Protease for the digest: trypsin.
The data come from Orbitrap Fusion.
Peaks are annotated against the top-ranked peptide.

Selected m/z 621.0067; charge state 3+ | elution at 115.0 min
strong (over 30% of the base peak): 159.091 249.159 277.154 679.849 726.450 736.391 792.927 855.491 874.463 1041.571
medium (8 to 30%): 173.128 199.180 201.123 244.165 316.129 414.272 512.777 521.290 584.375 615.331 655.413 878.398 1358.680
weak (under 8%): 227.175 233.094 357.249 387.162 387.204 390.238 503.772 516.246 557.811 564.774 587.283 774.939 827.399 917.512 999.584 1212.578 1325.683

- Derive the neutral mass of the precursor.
  In daltons, 1859.998, from (m/z − 1.00728) × 3.

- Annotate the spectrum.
  199.180 (II-CO internal) | 227.175 (II internal) | 244.165 (y(4)++) | 249.159 (a(2)+) | 277.154 (b(2)+) | 390.238 (b(3)+) | 557.811 (y(9)++) | 615.331 (y(10)++) | 679.849 (y(11)++) | 736.391 (y(12)++) | 792.927 (y(13)++) | 874.463 (y(14)++) | 999.584 (y(8)+) | 1358.680 (y(11)+)

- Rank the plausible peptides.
  IYIIEDDENIRNLLK [0.99]

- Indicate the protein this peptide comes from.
  Stage 0 sporulation protein A homolog (ABID13_005239, A0ABV2G5R0, Enterocloster citroniae), residues 48 to 62; number of other genes with the same peptide: 2.

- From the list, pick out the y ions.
  y4, y8, y9, y10, y11, y12, y13 and y14.

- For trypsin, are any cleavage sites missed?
  Missed cleavages: 1; C-terminal to R11.

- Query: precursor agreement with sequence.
  The calculated m/z comes out at 621.0070, for an error of -0.5 ppm.